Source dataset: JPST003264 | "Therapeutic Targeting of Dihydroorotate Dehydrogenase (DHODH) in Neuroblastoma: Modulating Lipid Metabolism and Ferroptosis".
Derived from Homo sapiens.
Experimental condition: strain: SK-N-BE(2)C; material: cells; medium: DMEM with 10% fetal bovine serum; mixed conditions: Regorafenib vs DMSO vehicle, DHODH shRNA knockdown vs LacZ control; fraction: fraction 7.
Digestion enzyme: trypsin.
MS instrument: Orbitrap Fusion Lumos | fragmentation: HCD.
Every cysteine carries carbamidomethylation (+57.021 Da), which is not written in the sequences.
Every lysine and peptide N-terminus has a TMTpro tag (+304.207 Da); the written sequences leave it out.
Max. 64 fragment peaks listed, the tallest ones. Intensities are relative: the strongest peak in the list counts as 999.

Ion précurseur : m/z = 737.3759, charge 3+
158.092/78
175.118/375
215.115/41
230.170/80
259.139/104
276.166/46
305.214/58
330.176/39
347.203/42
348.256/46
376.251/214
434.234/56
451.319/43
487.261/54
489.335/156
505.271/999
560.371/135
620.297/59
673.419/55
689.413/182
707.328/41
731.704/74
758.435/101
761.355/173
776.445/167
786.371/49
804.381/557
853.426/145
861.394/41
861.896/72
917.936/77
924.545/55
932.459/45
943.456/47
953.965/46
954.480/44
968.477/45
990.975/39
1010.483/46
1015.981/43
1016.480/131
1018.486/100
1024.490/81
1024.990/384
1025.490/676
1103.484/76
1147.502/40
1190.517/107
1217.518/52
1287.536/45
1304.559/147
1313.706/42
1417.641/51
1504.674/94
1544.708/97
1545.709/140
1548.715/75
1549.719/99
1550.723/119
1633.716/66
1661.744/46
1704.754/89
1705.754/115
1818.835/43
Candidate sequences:
* AIAESLNSCRPSDASATR (very high, 99%)
Mods: only the fixed ones
Formula: C83[13C]7H153N27[15N]2O33S
Calculated monoisotopic mass: 2209.1082 Da
Explained intensity: 65%
Protein: BRCA1-A complex subunit RAP80 (UIMC1, Q96RL1)
Neutral mass: 2209.106 Da
Labelled peaks:
158.092/78 = y(1)-NH3
175.118/375 = y(1)
215.115/41 = n/a
230.170/80 = n/a
259.139/104 = y(2)-NH3
276.166/46 = y(2)
305.214/58 = intact tag
330.176/39 = y(3)-NH3
347.203/42 = y(3)
348.256/46 = a(1)
376.251/214 = b(1)
434.234/56 = y(4)
451.319/43 = n/a
487.261/54 = y(5)-H2O
489.335/156 = b(2)
505.271/999 = y(5)
560.371/135 = b(3)
620.297/59 = y(6)
673.419/55 = n/a
689.413/182 = b(4)
707.328/41 = y(7)
731.704/74 = precursor-NH3^3+
758.435/101 = b(5)-H2O
761.355/173 = y(14)^2+
776.445/167 = b(5)
786.371/49 = y(8)-H2O
804.381/557 = y(8)
853.426/145 = b(13)^2+
861.394/41 = y(16)^2+
861.896/72 = y(16)^2+ 13C
917.936/77 = y(17)^2+
924.545/55 = n/a
932.459/45 = b(15)^2+
943.456/47 = y(9)-NH3
953.965/46 = n/a
954.480/44 = n/a
968.477/45 = n/a
990.975/39 = n/a
1010.483/46 = n/a
1015.981/43 = n/a
1016.480/131 = n/a
1018.486/100 = n/a
1024.490/81 = n/a
1024.990/384 = n/a
1025.490/676 = n/a
1103.484/76 = y(10)-NH3
1147.502/40 = n/a
1190.517/107 = y(11)-NH3
1217.518/52 = n/a
1287.536/45 = n/a
1304.559/147 = y(12)-NH3
1313.706/42 = n/a
1417.641/51 = y(13)-NH3
1504.674/94 = y(14)-NH3
1544.708/97 = n/a
1545.709/140 = n/a
1548.715/75 = n/a
1549.719/99 = n/a
1550.723/119 = n/a
1633.716/66 = y(15)-NH3
1661.744/46 = n/a
1704.754/89 = y(16)-NH3
1705.754/115 = y(16)-NH3 13C
1818.835/43 = n/a